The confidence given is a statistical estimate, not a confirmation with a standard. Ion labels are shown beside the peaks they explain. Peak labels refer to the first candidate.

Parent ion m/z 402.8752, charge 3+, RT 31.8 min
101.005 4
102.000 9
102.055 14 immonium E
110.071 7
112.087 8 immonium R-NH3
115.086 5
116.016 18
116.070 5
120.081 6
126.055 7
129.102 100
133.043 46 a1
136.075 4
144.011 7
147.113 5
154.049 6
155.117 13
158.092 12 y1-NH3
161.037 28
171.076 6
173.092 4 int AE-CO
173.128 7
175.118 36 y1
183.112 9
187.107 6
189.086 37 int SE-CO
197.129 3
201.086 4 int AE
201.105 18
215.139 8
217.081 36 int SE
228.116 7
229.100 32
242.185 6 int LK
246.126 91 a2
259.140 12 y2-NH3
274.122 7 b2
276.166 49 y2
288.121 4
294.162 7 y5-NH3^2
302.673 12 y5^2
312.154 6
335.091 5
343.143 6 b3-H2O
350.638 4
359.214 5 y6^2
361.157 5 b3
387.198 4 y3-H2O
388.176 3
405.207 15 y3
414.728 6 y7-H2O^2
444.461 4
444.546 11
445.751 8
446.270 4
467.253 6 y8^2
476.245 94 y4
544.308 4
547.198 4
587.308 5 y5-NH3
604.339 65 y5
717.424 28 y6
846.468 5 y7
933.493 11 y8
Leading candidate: C(cam)ISELKAETR
ID confidence: 99%
PTMs: carbamidomethylation on C1 | Calculated mass: 1205.6074 Da | Precursor mass error: -3.0 ppm | Cleavages seen: 8 of 9 | Protein: Nuclear mitotic apparatus protein 1 (NUMA1, Q14980) | Species: Homo sapiens | Measured neutral mass: 1205.604 Da

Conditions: Sample: Homo sapiens. Peptides were generated by digestion with trypsin. How were the ions fragmented? By HCD.